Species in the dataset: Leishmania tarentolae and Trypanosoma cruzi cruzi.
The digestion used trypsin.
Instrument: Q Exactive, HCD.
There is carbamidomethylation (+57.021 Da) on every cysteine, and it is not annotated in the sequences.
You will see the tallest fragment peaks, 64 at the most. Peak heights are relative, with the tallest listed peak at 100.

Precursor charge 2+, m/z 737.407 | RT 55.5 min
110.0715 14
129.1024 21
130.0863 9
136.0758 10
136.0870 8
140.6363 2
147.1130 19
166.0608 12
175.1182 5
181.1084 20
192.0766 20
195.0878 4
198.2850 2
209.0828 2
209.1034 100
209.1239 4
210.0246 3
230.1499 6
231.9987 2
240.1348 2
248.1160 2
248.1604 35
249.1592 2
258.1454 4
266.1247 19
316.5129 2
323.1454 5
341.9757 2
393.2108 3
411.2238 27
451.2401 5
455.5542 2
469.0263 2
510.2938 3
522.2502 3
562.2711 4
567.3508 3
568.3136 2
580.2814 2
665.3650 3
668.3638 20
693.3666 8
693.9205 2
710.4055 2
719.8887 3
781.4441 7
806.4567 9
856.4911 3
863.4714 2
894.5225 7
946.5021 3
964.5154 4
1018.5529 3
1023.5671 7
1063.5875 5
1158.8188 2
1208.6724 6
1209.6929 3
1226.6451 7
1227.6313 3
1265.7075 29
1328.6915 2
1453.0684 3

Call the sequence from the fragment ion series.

The neutral mass calculated from the precursor m/z 737.407 and charge 2+ is 1472.799 Da.

y ladder, starting at 19.018 for water plus a proton, read from the C-terminus:
y1 147.1130: +128.0952 = K
y2 248.1604: +101.0474 = T
y3 411.2238: +163.0634 = Y
y4 510.2938: +99.0700 = V
y6 668.3638: +158.0700 = maybe A + S, or G + T; order not shown
y7 781.4441: +113.0803 = L/I
y8 894.5225: +113.0784 = L/I
y9 1023.5671: +129.0446 = E
y11 1208.6724: +185.1053 = maybe G + K; order not shown
y12 1265.7075: +57.0351 = G
Beyond the last y ion, up to the whole peptide (MH+): 208.10 = maybe A + H; order not shown

From a start of one proton (1.007), the b ions read from the N-terminal end:
b2 209.1034: +208.0961 = maybe A + H; order not shown
b3 266.1247: +57.0213 = G
b4 323.1454: +57.0207 = G
b5 451.2401: +128.0947 = K
b6 580.2814: +129.0413 = E
b7 693.3666: +113.0852 = L/I
b8 806.4567: +113.0901 = L/I
b9 863.4714: +57.0147 = G
b10 964.5154: +101.0440 = T
b11 1063.5875: +99.0721 = V
b12 1226.6451: +163.0576 = Y
Subtracting water and the last b ion from MH+: 229.15 = maybe K + T; order not shown

Putting the steps together: [gap 208.0961]GGKELLGTVYTK. This is not a full sequence. Read L as L or I.

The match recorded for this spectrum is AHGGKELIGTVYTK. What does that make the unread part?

The gap of 208.0961 is AH, calculated 208.096.
Whole peptide: calculated 1472.799 Da, measured 1472.799.

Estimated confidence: almost certain, 99%
Ions assigned:
ion	m/z
y1	147.1130
y2	248.1604
y3	411.2238
y4	510.2938
y6	668.3638
y7	781.4441
y8	894.5225
y9	1023.5671
y11	1208.6724
y12	1265.7075
b2	209.1034
b3	266.1247
b4	323.1454
b5	451.2401
b6	580.2814
b7	693.3666
b8	806.4567
b9	863.4714
b10	964.5154
b11	1063.5875
b12	1226.6451
y1-H2O	129.1024
y1-NH3	130.0863
y2-H2O	230.1499
y3-H2O	393.2108
b3-H2O	248.1160
b6-H2O	562.2711
b10-H2O	946.5021
a2	181.1084
int(HG)	195.0878
int(KE-H2O)	240.1348
int(KE)	258.1454
immonium H	110.0715
immonium Y	136.0758